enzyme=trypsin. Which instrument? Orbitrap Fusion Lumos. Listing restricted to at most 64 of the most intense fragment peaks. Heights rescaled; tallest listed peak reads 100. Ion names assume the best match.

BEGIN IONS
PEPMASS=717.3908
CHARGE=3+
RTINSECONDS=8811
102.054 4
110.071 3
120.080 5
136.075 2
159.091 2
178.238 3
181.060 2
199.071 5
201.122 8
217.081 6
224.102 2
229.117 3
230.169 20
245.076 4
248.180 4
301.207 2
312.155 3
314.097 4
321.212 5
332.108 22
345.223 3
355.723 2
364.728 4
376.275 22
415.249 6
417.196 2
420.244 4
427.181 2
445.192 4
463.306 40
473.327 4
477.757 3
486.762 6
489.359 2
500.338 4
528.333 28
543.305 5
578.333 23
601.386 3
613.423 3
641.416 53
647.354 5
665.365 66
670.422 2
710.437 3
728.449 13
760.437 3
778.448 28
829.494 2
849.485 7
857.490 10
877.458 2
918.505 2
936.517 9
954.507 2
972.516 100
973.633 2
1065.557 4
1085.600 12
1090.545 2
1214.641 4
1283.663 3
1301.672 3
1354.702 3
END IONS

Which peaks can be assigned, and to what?
102.054 E immonium | 199.071 int SE-18 | 201.122 int IS | 217.081 int SE | 229.117 int DI | 230.169 tag ion | 245.076 int ED | 301.207 b1 | 314.097 int SED-18 | 332.108 int SED | 376.275 y1 | 415.249 b2 | 445.192 int ISED | 463.306 y2 | 500.338 a3 | 528.333 b3 | 578.333 y3 | 613.423 a4 | 641.416 b4 | 647.354 y4-18 | 665.365 y4 | 710.437 b5-18 | 728.449 b5 | 760.437 y5-18 | 778.448 y5 | 829.494 a6 | 849.485 y6 | 857.490 b6 | 918.505 y7-18 | 936.517 y7 | 954.507 b7-18 | 972.516 b7 | 1065.557 y8 | 1085.600 b8 | 1214.641 b9 | 1283.663 b10-18 | 1301.672 b10 | 1354.702 b11-18

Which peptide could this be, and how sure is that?
[TMT6plex]-ANLISEDIESAISDSK[TMT6plex], 0.99

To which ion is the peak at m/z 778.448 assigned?
That peak, m/z 778.448, is y5: the last 5 residues (ISDSK), charge 1+.

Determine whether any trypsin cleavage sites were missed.
None were missed.

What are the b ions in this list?
b1, b2, b3, b4, b5, b6, b7, b8, b9 and b10.